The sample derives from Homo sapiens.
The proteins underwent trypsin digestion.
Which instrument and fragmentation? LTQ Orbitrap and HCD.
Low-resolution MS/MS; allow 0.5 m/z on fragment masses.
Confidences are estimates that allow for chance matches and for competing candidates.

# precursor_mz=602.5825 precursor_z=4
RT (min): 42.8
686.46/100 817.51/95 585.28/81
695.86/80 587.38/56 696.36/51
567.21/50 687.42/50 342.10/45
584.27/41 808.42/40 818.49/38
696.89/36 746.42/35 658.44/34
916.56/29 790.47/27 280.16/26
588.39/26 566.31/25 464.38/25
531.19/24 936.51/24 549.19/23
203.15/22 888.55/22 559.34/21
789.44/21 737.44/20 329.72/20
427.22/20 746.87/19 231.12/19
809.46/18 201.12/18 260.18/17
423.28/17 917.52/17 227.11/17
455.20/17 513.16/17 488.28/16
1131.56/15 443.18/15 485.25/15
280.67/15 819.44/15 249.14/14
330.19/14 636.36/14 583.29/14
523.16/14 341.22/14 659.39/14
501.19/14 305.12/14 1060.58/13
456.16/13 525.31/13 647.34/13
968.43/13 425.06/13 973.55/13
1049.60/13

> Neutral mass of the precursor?
That works out to 2406.301 Da: (m/z − 1.00728) × 4.

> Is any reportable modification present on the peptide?
No reportable modification.

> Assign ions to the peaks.
260.18  y2
423.28  y3
737.44  y6
808.42  y7
936.51  y8
1049.60  y9
583.29  y10^2
647.34  y11^2
695.86  y12^2
746.42  y13^2
341.22  b3
488.28  b4
587.38  b5
686.46  b6
817.51  b7
916.56  b8
790.47  y7-H2O
559.34  a5
658.44  a6
888.55  a8
588.39  b5 13C
687.42  b6 13C
809.46  y7 13C
818.49  b7 13C
917.52  b8 13C

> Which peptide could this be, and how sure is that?
AIRFVVMVTPEDLKANAEYIK (99%)